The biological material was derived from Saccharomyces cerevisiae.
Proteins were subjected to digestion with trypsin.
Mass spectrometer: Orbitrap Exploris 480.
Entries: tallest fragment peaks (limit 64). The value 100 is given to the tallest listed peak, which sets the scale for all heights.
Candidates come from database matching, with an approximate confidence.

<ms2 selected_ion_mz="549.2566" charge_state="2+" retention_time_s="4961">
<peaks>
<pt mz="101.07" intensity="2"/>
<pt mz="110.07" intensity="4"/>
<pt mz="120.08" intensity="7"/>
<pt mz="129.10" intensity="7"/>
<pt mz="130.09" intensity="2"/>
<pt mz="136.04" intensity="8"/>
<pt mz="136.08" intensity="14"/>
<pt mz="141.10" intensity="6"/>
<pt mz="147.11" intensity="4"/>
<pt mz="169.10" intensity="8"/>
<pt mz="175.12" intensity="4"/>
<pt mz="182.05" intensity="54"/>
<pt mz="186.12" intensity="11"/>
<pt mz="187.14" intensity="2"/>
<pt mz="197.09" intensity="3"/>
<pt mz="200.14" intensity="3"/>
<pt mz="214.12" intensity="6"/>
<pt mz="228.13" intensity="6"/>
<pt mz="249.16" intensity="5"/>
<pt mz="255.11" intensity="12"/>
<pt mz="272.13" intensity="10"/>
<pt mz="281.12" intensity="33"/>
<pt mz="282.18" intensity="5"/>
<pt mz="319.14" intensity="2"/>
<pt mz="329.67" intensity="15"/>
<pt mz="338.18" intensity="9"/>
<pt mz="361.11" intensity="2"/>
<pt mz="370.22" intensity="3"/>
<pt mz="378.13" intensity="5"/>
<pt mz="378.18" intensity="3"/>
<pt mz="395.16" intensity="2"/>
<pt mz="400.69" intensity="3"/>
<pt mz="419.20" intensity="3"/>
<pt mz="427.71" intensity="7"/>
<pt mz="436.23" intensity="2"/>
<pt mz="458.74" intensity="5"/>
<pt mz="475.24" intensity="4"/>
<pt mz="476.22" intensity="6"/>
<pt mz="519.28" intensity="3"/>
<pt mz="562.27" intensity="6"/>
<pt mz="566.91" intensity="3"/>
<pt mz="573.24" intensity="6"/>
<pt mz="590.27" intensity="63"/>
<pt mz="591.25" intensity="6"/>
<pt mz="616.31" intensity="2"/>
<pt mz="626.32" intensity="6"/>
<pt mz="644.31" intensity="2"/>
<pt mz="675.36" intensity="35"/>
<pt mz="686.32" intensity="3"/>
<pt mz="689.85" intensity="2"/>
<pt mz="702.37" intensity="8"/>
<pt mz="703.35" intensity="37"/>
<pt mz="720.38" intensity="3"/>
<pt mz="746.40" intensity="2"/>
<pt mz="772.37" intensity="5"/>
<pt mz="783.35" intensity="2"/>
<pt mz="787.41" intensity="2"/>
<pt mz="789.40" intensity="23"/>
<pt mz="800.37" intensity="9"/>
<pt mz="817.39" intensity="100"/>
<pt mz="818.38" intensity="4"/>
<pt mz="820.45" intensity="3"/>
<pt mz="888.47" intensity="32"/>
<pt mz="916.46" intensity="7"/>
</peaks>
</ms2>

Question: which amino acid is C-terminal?
The residue is methionine (M).

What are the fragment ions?
y1 +M[+31.9898] 182.05, y2 +V 281.12, y3 +N 395.16, b2 +DR 272.13, b3 +F 419.20, b4 +G 476.22, b5 +N 590.27, b6 +L 703.35, b7 +N 817.39, b8 +V 916.46, b8++ 458.74, b2-NH3 255.11, b5-NH3 573.24, b6-NH3 686.32, b7-NH3 800.37, b7-NH3++ 400.69, a5 562.27, a6 675.36, a7 789.40, a8 888.47, internal NV-CO 186.12, internal NL-CO 200.14, internal NV 214.12, internal NL 228.13, internal FGN 319.14, internal RFGN 475.24, imm F 120.08

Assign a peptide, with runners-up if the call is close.
DRFGNLNVM[+31.9898] (probable)

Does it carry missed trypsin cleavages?
After R2; 1 in total.